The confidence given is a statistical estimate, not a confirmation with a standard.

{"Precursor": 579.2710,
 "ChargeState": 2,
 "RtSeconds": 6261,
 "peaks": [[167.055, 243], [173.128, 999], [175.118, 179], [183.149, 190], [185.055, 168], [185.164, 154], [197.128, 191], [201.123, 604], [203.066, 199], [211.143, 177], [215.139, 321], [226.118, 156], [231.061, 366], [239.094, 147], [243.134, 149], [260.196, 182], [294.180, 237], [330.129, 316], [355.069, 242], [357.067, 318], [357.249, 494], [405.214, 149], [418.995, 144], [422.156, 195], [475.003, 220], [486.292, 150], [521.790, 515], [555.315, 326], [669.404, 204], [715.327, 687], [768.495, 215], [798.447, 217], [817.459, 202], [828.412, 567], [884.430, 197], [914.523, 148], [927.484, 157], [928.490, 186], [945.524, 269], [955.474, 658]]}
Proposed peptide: DDVIYEEFK
P(correct): 98%
Modified residues: none
Formula: C53H76N10O19
Theoretical neutral mass: 1156.5288 Da
Precursor error: -1.2 ppm
Bonds covered: 4 of 8
From protein: Transcription termination factor Rho (rho, O67031)
Residues: 346-354
Protein's organism: Aquifex aeolicus
Peptide ends: one end was not made by the enzyme
Order not fixed by the main ion series: Y5-E7, F8-K9
Fragment assignments: 294.180: y2 | 715.327: y5 | 828.412: y6 | 927.484: y7 | 231.061: b2 | 330.129: b3 | 405.214: y3-H2O | 203.066: a2 | 422.156: YEE internal | 928.490: y7 iso1

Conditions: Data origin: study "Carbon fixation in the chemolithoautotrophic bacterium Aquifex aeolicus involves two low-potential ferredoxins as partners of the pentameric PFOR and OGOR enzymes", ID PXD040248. Biological source: Aquifex aeolicus. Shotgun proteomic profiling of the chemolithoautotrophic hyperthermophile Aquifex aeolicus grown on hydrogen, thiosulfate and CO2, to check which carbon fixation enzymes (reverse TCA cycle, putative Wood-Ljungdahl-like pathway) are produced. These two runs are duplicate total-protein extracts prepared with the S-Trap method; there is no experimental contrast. Sample details: strain: VF5; material: cells; medium: SME mineral medium with thiosulfate under H2/CO2; time: late exponential phase; extract: total protein extract (5% SDS), S-Trap digestion. Proteins were subjected to digestion with trypsin. Which instrument and fragmentation? Q Exactive and HCD.